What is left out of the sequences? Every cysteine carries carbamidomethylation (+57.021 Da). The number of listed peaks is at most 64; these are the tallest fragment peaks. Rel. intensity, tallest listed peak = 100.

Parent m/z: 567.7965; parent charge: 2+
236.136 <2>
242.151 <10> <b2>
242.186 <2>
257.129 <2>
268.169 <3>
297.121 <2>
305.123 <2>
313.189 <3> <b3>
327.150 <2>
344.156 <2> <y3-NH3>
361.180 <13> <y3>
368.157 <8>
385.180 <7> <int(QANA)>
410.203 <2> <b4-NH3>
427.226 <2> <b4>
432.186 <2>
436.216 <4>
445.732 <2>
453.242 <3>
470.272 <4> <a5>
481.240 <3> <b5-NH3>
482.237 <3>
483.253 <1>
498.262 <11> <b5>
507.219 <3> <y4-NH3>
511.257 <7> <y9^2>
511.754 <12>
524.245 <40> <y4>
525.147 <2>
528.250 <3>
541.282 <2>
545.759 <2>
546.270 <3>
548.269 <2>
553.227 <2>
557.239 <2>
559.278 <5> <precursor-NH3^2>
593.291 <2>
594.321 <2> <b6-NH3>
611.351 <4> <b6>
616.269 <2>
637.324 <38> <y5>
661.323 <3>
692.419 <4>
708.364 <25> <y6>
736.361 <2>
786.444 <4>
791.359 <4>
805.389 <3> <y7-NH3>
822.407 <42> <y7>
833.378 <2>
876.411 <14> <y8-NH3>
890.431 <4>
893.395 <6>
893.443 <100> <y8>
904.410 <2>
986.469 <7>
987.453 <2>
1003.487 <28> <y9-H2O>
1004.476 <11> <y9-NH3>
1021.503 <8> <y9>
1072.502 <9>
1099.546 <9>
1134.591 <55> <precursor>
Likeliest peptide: IQANALYEGR (very high, 99%)
Modifications: none
Error: -3.9 ppm
Source protein: Argininosuccinate synthase (argG, B2UP27)
Location: 74-83
Stretches of unproven order: E8-R10

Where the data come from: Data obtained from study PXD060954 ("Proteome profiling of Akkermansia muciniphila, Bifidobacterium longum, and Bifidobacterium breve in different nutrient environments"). The sample was obtained from Akkermansia muciniphila ATCC BAA-835. Sample details: strain: ATCC BAA-835; treatment: monoculture; medium: BHI base medium; material: cell pellet; time: 24 h. Protease used: trypsin. Recorded on timsTOF Pro.